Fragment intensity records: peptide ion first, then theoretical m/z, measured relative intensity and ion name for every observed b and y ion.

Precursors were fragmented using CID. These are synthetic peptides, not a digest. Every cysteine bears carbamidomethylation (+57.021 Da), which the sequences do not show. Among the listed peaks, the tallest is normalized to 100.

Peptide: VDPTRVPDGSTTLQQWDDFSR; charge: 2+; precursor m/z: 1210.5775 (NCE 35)
1896.9087 ... 1 = b17 / 1752.7823 ... 1 = y15 / 1540.7026 ... 14 = y13 / 1103.5298 ... 100 = y19^2 / 1081.4697 ... 2 = y8 / 880.4523 ... 7 = b8
524.2463 ... 3 = y4 / 409.2194 ... 2 = y3

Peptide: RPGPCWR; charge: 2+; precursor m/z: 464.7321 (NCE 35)
772.3559 ... 100 = y6 / 754.3453 ... 24 = b6 / 675.3032 ... 50 = y5 / 618.2817 ... 9 = y4 / 568.2661 ... 19 = b5 / 521.2289 ... 1 = y3
408.2354 ... 2 = b4 / 386.6816 ... 38 = y6^2 / 377.6763 ... 4 = b6^2 / 361.1983 ... 6 = y2 / 338.1552 ... 2 = y5^2 / 311.1826 ... 3 = b3
309.6445 ... 4 = y4^2 / 284.6367 ... 1 = b5^2 / 254.1611 ... 45 = b2 / 175.1190 ... 14 = y1

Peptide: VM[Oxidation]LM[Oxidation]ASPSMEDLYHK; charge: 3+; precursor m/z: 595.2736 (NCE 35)
1277.5830 ... 2 = y11 / 1119.5139 ... 7 = y9 / 1022.4612 ... 1 = y8 / 935.4291 ... 2 = y7 / 849.3845 ... 2 = b8 / 842.8726 ... 6 = y14^2
819.3541 ... 2 = b14^2 / 804.3887 ... 5 = y6 / 769.3549 ... 100 = y13^2 / 712.8129 ... 18 = y12^2 / 675.3461 ... 4 = y5 / 665.2997 ... 3 = b6
639.2952 ... 5 = y11^2 / 603.7766 ... 2 = y10^2 / 578.2676 ... 4 = b5 / 560.3191 ... 15 = y4 / 511.7342 ... 3 = y8^2 / 507.2306 ... 3 = b4
468.2182 ... 2 = y7^2 / 447.2350 ... 2 = y3 / 360.1952 ... 3 = b3 / 284.1717 ... 1 = y2 / 247.1111 ... 7 = b2

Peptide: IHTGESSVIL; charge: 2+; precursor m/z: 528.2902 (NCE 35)
924.4785 ... 27 = b9 / 811.3945 ... 73 = b8 / 805.4302 ... 1 = y8 / 712.3260 ... 2 = b7 / 647.3610 ... 1 = y6 / 625.2940 ... 1 = b6
538.2620 ... 2 = b5 / 518.3184 ... 8 = y5 / 471.7482 ... 2 = y9^2 / 462.7429 ... 100 = b9^2 / 431.2864 ... 2 = y4 / 406.2009 ... 21 = b8^2
344.2544 ... 3 = y3 / 251.1503 ... 1 = b2 / 245.1860 ... 15 = y2

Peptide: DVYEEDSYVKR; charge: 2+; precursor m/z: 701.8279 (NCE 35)
1188.5531 ... 14 = y9 / 1100.4419 ... 2 = b9 / 1025.4899 ... 20 = y8 / 1001.3735 ... 1 = b8 / 896.4472 ... 31 = y7 / 838.3101 ... 1 = b7
767.4046 ... 21 = y6 / 751.2781 ... 4 = b6 / 652.3777 ... 51 = y5 / 644.3144 ... 22 = y10^2 / 636.2512 ... 4 = b5 / 594.7802 ... 100 = y9^2
565.3456 ... 7 = y4 / 513.2485 ... 9 = y8^2 / 507.2086 ... 5 = b4 / 448.7273 ... 5 = y7^2 / 402.2823 ... 4 = y3 / 378.1660 ... 4 = b3
326.6925 ... 1 = y5^2 / 303.2139 ... 4 = y2 / 215.1026 ... 2 = b2